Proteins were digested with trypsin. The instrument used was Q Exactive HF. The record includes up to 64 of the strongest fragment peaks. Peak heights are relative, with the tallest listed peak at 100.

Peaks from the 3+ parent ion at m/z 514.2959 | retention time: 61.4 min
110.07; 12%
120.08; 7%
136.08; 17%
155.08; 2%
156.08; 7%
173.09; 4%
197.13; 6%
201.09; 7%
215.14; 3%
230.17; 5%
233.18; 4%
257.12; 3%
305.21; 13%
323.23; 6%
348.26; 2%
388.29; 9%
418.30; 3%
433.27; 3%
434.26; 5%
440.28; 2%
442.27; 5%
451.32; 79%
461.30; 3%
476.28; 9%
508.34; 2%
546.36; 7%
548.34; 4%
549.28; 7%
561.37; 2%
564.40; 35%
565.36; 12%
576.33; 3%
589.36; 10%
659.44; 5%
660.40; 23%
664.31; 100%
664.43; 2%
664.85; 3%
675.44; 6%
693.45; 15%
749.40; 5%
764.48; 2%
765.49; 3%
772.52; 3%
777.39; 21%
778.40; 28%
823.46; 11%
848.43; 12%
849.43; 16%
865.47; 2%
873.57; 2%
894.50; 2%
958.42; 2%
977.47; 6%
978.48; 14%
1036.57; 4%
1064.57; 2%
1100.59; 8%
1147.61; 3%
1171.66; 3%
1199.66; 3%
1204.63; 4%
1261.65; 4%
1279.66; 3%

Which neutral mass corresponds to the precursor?
1539.866 Da, obtained as 3 × (m/z − 1.00728).

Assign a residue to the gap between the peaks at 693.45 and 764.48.
For a gap of 71.03, the match is alanine (A), with residue mass 71.04.

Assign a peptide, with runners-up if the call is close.
(+304.21)-EDDLAELK(+304.21) (confident, 99%)

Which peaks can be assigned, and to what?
{"b3": 664.31, "y1": 451.32, "y2": 564.40, "b4": 777.39, "y3": 693.45, "intact tag": 305.21, "b5": 848.43, "int. AE": 201.09, "b2": 549.28, "b6": 977.47, "y3-H2O": 675.44, "b1": 434.26, "a4": 749.40, "int. AE-CO": 173.09, "y4": 764.48}

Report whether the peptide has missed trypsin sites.
Missed sites: 0.